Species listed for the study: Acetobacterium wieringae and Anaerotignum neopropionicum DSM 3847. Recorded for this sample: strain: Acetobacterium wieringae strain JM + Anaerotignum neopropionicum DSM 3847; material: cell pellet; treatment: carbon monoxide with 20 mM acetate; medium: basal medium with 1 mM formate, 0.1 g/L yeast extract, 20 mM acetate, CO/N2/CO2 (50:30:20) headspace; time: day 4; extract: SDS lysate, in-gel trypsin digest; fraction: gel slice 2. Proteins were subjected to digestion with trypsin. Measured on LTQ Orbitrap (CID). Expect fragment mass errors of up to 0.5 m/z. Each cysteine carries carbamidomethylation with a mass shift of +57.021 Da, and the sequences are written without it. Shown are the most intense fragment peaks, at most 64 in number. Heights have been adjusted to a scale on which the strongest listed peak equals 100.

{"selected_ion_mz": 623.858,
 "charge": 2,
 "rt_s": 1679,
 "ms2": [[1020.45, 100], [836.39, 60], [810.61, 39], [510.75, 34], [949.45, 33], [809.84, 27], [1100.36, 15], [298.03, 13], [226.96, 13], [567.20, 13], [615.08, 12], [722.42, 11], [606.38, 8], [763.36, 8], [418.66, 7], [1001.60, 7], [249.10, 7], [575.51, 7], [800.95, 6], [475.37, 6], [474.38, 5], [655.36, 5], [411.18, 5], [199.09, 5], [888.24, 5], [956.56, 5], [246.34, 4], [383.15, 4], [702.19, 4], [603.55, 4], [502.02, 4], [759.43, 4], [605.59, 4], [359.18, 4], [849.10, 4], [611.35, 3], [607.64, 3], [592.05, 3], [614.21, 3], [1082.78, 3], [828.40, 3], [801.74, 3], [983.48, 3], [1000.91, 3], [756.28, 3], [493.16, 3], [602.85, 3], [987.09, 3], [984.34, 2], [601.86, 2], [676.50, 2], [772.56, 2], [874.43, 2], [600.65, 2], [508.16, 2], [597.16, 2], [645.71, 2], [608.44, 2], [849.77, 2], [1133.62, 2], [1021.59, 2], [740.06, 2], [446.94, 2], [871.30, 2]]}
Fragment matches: 359.18: y3, 474.38: y4, 722.42: y6, 836.39: y7, 949.45: y8, 1020.45: y9, 510.75: y9^2, 1133.62: y10, 567.20: y10^2, 226.96: b2, 298.03: b3, 411.18: b4, 888.24: b8, 1001.60: b9, 1100.36: b10, 508.16: b5-NH3, 655.36: b6-NH3, 756.28: b7-NH3, 871.30: b8-NH3, 983.48: b9-H2O, 199.09: a2, 383.15: a4, 615.08: precursor-H2O^2, 1021.59: y9 M+1
Candidate sequences:
* ILALNM[+15.9949]TDIVK (prob. 99%)
Modifications: oxidation on M6
Formula: C55H99N13O17S
Calculated mass: 1245.7003 Da
Cleavages seen: 9 of 10
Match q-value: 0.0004
Observed mass: 1245.701 Da
Specificity: one end was not made by the enzyme
Order not shown by the fragments: M6-T7